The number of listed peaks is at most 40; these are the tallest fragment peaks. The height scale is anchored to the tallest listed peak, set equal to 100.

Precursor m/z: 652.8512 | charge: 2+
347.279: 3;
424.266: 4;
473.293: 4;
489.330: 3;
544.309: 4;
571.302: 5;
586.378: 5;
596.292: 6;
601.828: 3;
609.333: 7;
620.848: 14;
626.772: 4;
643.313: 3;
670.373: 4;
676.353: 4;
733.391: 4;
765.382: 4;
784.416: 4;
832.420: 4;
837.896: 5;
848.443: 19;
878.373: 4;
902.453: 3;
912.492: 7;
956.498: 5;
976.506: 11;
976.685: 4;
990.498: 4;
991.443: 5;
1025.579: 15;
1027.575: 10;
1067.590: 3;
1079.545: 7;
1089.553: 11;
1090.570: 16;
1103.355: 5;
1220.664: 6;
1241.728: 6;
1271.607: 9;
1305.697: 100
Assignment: SKLQDM(+15.99)LANLR
Confidence: confident, 99%
Mods: oxidation on M6 | Formula: C54H97N17O18S | Mass error: -3.0 ppm | Explained intensity: 24% | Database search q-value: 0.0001 | Source protein: Striatin (STRN, O43815) | Location: 352-362 | Organism: Homo sapiens | Order not fixed by the main ion series: A8-R11
Fragment assignments:
mz,ion
848.443,y7
620.848,parent-CH4SO²⁺
1089.553,y9
976.506,y8
609.333,y10²⁺
912.492,y8-CH4SO
586.378,y5
733.391,y6
832.420,b7

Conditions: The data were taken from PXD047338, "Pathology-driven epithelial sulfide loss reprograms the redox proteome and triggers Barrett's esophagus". Taxonomy: Homo sapiens. Conditions of this sample: material: esophageal biopsy. Enzyme: trypsin. Spectra from timsTOF Pro 2.